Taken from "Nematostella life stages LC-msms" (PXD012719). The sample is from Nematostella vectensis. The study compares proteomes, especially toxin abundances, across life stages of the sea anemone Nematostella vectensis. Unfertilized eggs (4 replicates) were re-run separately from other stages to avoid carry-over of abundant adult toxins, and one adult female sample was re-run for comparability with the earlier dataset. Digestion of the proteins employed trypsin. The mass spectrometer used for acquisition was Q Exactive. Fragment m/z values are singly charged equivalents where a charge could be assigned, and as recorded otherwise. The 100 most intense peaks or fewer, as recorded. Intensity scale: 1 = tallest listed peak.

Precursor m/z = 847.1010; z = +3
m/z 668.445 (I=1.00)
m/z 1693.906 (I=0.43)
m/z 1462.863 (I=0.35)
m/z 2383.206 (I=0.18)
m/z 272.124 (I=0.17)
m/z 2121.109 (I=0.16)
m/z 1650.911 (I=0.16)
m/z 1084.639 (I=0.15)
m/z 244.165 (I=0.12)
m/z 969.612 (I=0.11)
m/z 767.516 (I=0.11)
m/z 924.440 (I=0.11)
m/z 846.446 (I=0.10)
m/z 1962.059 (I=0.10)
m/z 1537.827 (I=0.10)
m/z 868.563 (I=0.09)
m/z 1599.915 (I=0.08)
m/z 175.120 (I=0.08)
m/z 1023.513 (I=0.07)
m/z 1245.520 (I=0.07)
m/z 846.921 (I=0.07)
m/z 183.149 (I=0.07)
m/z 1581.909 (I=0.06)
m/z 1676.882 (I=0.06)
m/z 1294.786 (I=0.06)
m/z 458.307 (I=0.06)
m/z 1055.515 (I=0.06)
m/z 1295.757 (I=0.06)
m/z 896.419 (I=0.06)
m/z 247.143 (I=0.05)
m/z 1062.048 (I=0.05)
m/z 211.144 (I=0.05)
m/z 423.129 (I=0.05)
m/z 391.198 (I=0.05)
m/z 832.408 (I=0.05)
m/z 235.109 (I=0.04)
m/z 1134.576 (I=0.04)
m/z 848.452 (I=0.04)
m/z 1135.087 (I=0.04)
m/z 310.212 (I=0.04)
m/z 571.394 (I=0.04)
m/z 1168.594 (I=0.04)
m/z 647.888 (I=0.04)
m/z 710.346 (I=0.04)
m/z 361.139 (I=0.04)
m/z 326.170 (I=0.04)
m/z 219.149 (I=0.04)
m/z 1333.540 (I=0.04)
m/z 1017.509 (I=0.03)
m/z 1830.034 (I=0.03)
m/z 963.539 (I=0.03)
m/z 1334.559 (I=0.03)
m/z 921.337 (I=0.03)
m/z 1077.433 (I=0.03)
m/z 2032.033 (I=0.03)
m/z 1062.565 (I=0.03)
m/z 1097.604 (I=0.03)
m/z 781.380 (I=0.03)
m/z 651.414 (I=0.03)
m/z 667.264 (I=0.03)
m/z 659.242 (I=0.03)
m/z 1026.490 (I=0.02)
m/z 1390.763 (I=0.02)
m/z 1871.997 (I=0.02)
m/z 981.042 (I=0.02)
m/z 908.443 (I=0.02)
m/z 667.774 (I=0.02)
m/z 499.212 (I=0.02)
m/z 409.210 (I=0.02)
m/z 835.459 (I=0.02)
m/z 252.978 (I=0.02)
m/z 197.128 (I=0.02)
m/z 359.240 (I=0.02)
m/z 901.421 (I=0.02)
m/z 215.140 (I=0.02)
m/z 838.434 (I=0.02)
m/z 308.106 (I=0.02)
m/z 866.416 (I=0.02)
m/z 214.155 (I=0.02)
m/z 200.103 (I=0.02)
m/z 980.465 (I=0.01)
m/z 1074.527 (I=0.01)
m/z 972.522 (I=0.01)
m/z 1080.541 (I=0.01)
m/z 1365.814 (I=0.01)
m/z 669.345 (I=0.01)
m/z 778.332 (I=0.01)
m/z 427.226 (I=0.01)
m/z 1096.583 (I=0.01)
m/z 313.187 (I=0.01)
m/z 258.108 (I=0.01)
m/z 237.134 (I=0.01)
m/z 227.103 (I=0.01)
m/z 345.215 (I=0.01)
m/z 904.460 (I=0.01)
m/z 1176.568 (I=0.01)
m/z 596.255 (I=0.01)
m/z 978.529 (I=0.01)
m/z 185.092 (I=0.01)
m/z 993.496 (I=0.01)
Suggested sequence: GVDFC(+57.02)MMVHPAPIDTTVPLVLAR
Match confidence: very high, 99%
Modifications: carbamidomethylation on C5
Share of listed intensity explained: 53%
Bond coverage: 18 of 22
Neutral mass: 2538.281 Da
Annotation: y(1) (175.120), y(3) (359.240), y(4) (458.307), y(5) (571.394), y(6) (668.445), y(7) (767.516), y(8) (868.563), y(9) (969.612), y(10) (1084.639), y(12) (1294.786), y(12)^2 (647.888), y(13) (1365.814), y(14) (1462.863), y(15) (1599.915), y(17) (1830.034), y(18)^2 (981.042), y(19) (2121.109), y(21) (2383.206), b(3) (272.124), b(9) (1077.433), b(11) (1245.520), y(6)-17 (651.414), y(15)-18 (1581.909), y(18)-17^2 (972.522), PI-28 internal (183.149), VP internal (197.128), PI internal (211.144), VH internal (237.134), FC(+57.02) internal (308.106), VPL internal (310.212), PID internal (326.170)